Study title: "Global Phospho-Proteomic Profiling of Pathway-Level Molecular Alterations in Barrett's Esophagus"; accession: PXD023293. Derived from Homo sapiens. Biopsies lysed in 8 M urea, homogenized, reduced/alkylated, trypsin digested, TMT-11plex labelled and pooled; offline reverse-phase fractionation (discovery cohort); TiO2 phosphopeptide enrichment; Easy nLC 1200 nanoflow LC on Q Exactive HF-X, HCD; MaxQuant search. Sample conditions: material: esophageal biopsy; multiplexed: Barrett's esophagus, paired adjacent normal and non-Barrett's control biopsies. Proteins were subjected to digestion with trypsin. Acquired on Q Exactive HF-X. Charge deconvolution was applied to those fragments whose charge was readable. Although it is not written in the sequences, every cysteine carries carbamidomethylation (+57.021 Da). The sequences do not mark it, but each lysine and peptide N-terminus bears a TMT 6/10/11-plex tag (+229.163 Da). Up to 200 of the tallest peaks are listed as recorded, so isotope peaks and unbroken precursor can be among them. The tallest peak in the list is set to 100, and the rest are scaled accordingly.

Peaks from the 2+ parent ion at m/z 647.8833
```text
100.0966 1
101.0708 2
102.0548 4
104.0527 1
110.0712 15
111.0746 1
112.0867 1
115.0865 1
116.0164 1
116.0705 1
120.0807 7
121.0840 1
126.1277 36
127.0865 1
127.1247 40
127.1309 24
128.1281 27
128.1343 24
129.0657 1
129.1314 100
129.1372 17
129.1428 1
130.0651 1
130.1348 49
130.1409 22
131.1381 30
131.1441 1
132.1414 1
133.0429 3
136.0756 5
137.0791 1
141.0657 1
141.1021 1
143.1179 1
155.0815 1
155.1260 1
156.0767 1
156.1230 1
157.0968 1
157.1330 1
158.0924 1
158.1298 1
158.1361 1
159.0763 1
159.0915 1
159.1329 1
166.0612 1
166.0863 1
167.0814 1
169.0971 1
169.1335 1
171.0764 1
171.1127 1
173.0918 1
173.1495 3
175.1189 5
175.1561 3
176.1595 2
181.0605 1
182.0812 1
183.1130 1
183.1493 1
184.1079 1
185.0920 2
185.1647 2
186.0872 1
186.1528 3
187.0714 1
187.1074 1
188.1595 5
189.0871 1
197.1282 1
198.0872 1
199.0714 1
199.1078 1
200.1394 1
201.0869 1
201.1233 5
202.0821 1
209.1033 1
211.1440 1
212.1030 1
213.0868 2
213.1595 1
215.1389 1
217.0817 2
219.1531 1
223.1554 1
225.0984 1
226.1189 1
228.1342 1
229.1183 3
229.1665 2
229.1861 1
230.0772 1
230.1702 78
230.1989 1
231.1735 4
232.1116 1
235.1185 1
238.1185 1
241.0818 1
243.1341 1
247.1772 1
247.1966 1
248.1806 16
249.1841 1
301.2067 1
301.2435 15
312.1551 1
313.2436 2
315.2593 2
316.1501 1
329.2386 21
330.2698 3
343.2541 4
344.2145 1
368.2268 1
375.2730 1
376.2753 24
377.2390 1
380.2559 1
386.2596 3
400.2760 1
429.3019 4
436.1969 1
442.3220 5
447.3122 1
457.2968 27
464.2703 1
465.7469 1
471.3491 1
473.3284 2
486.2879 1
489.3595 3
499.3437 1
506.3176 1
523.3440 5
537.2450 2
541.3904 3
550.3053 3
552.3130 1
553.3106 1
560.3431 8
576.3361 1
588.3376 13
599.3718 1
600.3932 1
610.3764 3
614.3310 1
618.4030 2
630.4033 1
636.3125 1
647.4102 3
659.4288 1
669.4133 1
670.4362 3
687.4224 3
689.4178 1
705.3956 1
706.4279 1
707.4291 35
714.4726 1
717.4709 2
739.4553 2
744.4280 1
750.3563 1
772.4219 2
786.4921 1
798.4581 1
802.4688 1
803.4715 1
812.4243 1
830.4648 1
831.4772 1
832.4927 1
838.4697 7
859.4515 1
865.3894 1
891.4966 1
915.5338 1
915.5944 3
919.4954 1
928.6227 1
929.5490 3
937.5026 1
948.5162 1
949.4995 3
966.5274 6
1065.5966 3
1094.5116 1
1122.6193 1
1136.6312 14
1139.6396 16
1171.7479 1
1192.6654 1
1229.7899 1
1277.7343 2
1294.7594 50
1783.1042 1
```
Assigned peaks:
immonium Q: 101.0708
immonium M: 104.0527
immonium F: 120.0807
immonium F M+1: 121.0840
reporter ion: 126.1277
reporter ion: 127.1247
reporter ion: 127.1309
reporter ion: 128.1281
reporter ion: 128.1343
reporter ion: 129.1314
reporter ion: 129.1372
reporter ion: 129.1428
reporter ion: 130.1348
reporter ion: 130.1409
reporter ion: 131.1381
reporter ion: 131.1441
reporter ion M+1: 132.1414
tag ion: 230.1702
tag ion M+1: 231.1735
a1: 301.2435
b1: 329.2386
y1: 376.2753
a2: 429.3019
b2: 457.2968
y2-NH3: 506.3176
y2: 523.3440
a3: 560.3431
b3: 588.3376
y3: 610.3764
y4-H2O: 689.4178
y4: 707.4291
a5: 744.4280
b5: 772.4219
y5: 838.4697
a6: 891.4966
b6: 919.4954
y6-H2O: 948.5162
y6-NH3: 949.4995
y6: 966.5274
p: 1294.7594
Match: VQMPSFK [almost certain]
Mods: only the fixed ones | Theoretical neutral mass: 1293.7521 Da | Precursor error: -0.0 ppm | Intensity explained: 73% | Backbone bonds with an ion: 6 of 6 | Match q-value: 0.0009 | Order not fixed by the main ion series: none